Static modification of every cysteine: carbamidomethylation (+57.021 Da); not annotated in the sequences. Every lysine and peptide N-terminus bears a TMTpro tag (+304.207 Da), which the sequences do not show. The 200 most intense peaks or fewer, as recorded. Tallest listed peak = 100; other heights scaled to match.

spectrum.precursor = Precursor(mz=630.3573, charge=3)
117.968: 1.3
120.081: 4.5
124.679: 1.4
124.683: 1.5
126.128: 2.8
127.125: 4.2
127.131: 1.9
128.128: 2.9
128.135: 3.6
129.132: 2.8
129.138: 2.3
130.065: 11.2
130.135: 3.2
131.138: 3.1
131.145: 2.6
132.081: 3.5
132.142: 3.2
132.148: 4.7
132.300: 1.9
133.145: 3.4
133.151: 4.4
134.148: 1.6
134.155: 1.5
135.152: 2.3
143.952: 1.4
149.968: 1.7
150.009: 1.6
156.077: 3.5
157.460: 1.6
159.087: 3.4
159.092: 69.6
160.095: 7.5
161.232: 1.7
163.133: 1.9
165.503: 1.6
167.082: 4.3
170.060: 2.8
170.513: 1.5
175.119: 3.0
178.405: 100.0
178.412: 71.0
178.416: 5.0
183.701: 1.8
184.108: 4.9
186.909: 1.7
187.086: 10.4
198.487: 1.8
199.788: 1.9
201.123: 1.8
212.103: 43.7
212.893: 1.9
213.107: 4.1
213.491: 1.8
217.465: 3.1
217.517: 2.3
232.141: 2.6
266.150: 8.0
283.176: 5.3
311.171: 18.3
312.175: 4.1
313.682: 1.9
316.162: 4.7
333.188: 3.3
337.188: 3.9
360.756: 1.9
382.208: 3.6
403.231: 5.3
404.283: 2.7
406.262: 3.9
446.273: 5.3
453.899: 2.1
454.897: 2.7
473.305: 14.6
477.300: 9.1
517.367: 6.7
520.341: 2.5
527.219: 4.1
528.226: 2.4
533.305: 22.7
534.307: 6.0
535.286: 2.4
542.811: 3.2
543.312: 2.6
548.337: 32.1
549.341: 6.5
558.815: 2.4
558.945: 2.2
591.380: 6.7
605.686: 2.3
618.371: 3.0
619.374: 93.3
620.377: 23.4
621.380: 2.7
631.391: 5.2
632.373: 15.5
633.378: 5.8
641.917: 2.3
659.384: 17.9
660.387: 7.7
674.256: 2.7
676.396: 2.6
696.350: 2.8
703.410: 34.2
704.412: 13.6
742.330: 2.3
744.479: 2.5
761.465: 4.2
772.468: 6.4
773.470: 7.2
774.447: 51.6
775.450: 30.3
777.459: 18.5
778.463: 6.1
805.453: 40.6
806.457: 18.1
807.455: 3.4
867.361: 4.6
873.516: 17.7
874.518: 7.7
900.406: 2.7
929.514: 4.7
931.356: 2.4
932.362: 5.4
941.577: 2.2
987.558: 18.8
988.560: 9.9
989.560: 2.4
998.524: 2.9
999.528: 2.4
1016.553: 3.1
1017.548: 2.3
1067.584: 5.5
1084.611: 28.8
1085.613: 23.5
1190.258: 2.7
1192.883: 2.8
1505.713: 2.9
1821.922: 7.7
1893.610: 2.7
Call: TAAAWPNVAAVSITGR (near certain)
PTMs: only the fixed ones
Calculated monoisotopic mass: 1888.0491 Da
Intensity explained: 65%
Bonds covered: 15 of 15
Organism: Homo sapiens
Neutral mass: 1888.050 Da
Specificity: one end was not made by the enzyme
Residues the ladder does not order: none
Fragment ions: y1 = 175.119, y2 = 232.141, y3 = 333.188, y4 = 446.273, y5 = 533.305, y6 = 632.373, y7 = 703.410, y8 = 774.447, y9 = 873.516, y10 = 987.558, y11 = 1084.611, y11²⁺ = 542.811, b1 = 406.262, b2 = 477.300, b3 = 548.337, b4 = 619.374, b5 = 805.453, b7 = 1016.553, y3-NH3 = 316.162, y11-NH3 = 1067.584, a3 = 520.341, a4 = 591.380, a5 = 777.459, a7 = 988.560, internal PN-CO = 184.108, internal SI = 201.123, internal PN = 212.103, internal PNV = 311.171, internal PNVA = 382.208, immonium W = 159.092, tag reporter = 126.128, tag reporter = 127.125, tag reporter = 127.131, tag reporter = 128.128, tag reporter = 128.135, tag reporter = 129.132, tag reporter = 129.138, tag reporter = 130.135, tag reporter = 131.138, tag reporter = 131.145, tag reporter = 132.142, tag reporter = 132.148, tag reporter = 133.145, tag reporter = 133.151, tag reporter = 134.148, tag reporter = 134.155, tag reporter = 135.152, immonium W isotope = 160.095, internal PN isotope = 213.107, internal PNV isotope = 312.175, y5 isotope = 534.307, y11²⁺ isotope = 543.312, b3 isotope = 549.341, b4 isotope = 620.377, b4 2nd isotope = 621.380, y6 isotope = 633.378, y7 isotope = 704.412, y8 isotope = 775.450, a5 isotope = 778.463, b5 isotope = 806.457, b5 2nd isotope = 807.455, y9 isotope = 874.518, a7 isotope = 989.560, b7 isotope = 1017.548, y11 isotope = 1085.613

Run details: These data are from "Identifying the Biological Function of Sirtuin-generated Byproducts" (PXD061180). The specimen is from Homo sapiens. Recorded for this sample: strain: HCT116; material: cell lysate; extract: soluble fraction after 48-58 °C heat gradient; multiplexed treatments: water control, O-acetyl-ADP-ribose, ADP-ribose, nicotinamide, NAD, AMP (1 mM each). The peptides result from digestion with trypsin. Spectra from Orbitrap Fusion Lumos, fragmentation method HCD.